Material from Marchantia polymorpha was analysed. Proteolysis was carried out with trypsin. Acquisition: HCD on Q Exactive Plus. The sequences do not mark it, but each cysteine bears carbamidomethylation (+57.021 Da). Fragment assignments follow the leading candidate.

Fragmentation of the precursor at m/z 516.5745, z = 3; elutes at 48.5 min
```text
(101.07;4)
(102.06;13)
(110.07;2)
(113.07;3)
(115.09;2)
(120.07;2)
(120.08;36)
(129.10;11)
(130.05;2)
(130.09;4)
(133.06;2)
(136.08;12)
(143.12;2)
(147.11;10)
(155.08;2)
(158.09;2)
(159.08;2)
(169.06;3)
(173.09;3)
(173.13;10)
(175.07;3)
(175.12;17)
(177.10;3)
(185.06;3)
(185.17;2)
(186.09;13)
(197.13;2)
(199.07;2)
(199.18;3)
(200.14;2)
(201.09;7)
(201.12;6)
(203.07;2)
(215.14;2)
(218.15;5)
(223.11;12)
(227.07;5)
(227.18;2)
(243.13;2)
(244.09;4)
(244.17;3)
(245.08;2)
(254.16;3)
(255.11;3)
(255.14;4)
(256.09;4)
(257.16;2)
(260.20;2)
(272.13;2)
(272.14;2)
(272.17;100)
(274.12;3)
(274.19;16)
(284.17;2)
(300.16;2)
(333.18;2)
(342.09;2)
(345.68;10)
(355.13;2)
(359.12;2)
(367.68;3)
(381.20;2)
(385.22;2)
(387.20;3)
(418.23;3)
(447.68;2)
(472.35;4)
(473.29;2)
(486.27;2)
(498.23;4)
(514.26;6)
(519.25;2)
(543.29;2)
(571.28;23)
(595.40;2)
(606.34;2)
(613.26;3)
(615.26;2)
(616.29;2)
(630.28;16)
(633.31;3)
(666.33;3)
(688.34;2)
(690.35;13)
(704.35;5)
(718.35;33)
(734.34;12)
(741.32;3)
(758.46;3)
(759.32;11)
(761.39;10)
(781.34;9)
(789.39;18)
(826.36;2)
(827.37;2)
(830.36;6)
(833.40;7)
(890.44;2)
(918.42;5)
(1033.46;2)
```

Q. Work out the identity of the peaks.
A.
101.07,immonium Q
102.06,immonium E
120.08,immonium F
158.09,y1-NH3
173.09,internal AE-CO
175.12,y1
201.09,internal AE
215.14,internal LE-CO
227.07,internal ED-H2O
243.13,internal LE
244.09,internal DQ
245.08,internal ED
254.16,y2-H2O
255.11,b2-NH3
255.14,y2-NH3
272.17,y2
300.16,internal LEG
385.22,b3
387.20,y3
486.27,a4
498.23,y4-NH3
514.26,b4
543.29,a5
571.28,b5
613.26,y5-NH3
630.28,y5
690.35,a6
718.35,b6
741.32,y6-H2O
759.32,y6
761.39,a7
789.39,b7
830.36,y7
890.44,a8
918.42,b8
1033.46,b9

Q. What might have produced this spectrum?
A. DRLEGFAEDQDPR, probability 0.99